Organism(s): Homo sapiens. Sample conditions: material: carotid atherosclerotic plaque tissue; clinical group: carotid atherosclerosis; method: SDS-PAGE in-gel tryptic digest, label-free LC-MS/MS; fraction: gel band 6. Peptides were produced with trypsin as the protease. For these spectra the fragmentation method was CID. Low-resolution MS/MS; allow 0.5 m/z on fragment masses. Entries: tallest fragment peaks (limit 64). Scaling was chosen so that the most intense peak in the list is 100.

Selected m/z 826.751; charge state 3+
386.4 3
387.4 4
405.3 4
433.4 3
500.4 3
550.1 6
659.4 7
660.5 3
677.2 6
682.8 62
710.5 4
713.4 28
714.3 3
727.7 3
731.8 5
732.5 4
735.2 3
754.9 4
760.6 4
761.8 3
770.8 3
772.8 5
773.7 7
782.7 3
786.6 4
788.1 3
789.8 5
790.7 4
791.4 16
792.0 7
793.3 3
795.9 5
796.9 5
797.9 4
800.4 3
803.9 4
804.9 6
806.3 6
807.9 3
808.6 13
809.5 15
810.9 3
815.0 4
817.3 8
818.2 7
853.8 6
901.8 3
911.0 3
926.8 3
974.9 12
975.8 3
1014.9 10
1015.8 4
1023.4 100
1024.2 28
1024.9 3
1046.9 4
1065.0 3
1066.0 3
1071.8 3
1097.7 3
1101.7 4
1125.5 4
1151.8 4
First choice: LDGFPPGRPSPDN[+0.9840]LNQIC[+57.0215]LPNR
Match confidence: doubtful
Close rivals: LDGFPPGRPSPDNLN[+0.9840]QIC[+57.0215]LPNR - doubtful; LDGFPPGRPSPDNLNQIC[+57.0215]LPN[+0.9840]R - doubtful; LDGFPPGRPSPDNLNQ[+0.9840]IC[+57.0215]LPNR - doubtful
The fragments leave the site open.
Protein match: Extracellular matrix protein 1 (ECM1, Q16610)
Fragment annotation for the first candidate: 386.4 [y3] | 433.4 [b4] | 659.4 [y5] | 660.5 [y5 isotope] | 682.8 [y18+++] | 974.9 [y17++] | 1014.9 [y8 or y18-H2O++] | 1023.4 [y18++]